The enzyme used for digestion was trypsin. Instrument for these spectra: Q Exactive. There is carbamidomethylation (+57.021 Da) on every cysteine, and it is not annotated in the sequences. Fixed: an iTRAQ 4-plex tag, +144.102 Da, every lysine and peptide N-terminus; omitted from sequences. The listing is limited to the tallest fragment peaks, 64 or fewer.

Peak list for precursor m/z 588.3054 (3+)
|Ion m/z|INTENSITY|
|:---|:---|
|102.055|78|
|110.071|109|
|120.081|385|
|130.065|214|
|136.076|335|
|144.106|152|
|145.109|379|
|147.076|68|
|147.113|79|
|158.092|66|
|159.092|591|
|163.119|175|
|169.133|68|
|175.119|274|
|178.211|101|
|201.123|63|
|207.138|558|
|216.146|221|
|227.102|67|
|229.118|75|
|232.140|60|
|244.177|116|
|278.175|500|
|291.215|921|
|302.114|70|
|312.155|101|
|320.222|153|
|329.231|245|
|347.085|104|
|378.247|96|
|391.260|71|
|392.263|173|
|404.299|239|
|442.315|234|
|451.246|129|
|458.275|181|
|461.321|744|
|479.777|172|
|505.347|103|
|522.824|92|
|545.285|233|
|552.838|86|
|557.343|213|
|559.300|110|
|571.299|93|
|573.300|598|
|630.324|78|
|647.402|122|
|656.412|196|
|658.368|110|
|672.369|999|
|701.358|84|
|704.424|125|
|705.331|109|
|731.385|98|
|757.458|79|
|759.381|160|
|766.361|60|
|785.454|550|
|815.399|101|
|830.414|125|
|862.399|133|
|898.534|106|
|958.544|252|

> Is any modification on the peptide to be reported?
No.

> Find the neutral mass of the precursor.
1761.894 Da, i.e. (m/z − 1.00728) × 3.

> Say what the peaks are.
291.215 y1+
404.299 y2+
461.321 y3+
647.402 y4+
704.424 y5+
244.177 b1+
458.275 b3+
573.300 b4+
759.381 b5+
830.414 b6+
731.385 a5+
159.092 imm(W)
145.109 cleaved tag

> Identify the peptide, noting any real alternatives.
VVDDWANDGWGLK [0.99]

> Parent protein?
Calnexin (Canx, P35564), residues 447 to 459.

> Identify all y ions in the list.
y1, y2, y3, y4 and y5.

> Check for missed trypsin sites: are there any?
No missed sites.